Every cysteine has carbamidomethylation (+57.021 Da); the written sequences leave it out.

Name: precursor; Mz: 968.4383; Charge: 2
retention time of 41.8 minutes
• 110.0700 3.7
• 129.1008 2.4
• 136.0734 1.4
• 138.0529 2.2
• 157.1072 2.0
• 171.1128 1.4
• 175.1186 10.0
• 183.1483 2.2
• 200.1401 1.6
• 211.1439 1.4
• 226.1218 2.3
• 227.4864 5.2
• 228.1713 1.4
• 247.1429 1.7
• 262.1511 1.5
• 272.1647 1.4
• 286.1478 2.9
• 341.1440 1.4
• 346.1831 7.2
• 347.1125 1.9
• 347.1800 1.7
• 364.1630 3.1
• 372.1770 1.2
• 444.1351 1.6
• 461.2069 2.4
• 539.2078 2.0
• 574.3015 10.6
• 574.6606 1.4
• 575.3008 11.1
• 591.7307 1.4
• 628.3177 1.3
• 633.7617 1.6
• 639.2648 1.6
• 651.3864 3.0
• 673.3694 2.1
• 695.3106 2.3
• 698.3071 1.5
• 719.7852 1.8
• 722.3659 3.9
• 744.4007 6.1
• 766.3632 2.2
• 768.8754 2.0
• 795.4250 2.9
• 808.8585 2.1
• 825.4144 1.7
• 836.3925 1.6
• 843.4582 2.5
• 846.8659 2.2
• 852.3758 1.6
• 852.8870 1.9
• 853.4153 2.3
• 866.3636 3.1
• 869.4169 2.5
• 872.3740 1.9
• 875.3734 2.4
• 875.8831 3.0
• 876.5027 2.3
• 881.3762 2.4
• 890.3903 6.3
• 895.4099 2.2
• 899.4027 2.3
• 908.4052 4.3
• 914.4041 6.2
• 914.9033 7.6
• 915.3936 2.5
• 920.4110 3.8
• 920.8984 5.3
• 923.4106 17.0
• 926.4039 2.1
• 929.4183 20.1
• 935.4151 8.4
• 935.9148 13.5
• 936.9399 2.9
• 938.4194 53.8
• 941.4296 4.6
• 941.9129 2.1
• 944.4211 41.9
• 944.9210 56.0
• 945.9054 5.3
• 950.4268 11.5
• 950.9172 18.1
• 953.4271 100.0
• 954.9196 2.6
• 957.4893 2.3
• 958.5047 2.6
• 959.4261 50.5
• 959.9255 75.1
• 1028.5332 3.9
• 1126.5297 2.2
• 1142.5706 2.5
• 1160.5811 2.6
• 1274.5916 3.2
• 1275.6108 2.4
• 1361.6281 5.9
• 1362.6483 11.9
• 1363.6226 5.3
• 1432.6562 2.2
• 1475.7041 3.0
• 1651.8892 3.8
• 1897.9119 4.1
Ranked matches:
1. SSGDNLSDMAN[Deamidated]VAVIDGNR: medium
Precursor neutral mass: 1934.862 Da
Assignments: y1-H2O (157.1072), y1 (175.1186), y3 (346.1831), b5-NH3 (444.1351), y4 (461.2069), y5 (574.3015), y6 (673.3694), y7 (744.4007), y8 (843.4582), y16(2+) (852.8870), y9 (958.5047), p-H2O(2+) (959.4261), p-NH3(2+) (959.9255), y11-H2O (1142.5706), y11 (1160.5811), y12 (1275.6108), y13 (1362.6483), y14 (1475.7041)

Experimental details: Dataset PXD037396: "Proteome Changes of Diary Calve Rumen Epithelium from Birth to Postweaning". The sample comes from Bos taurus. Protein digestion was performed with trypsin. How were the spectra acquired? On Q Exactive HF, using HCD.